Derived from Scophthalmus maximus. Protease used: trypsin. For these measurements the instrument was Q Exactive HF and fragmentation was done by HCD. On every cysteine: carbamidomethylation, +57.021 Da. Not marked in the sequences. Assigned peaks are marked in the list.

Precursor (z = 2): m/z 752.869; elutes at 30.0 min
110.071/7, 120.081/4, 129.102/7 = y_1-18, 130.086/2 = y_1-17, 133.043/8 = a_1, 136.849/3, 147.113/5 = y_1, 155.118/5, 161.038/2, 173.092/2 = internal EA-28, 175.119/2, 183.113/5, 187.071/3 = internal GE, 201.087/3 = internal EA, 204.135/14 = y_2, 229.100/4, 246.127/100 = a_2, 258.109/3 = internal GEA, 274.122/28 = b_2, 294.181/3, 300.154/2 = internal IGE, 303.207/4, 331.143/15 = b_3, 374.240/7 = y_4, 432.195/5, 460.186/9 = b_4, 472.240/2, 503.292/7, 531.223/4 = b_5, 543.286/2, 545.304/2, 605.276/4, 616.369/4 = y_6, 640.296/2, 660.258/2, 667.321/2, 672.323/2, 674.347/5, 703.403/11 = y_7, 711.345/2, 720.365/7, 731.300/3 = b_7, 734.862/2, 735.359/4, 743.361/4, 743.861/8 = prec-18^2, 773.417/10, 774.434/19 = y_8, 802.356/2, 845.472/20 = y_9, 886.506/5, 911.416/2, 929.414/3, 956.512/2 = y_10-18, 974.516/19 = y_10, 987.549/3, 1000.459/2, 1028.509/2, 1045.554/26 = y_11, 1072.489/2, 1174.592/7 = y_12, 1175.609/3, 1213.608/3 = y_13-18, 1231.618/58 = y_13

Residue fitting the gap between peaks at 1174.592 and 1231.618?
The spacing of 57.026 matches glycine (G), whose residue mass is 57.021.

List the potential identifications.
{"CIGEAEAASIEAVGK": 0.99}

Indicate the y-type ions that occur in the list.
y1, y2, y4, y6, y7, y8, y9, y10, y11, y12 and y13.

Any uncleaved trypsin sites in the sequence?
No missed cleavages.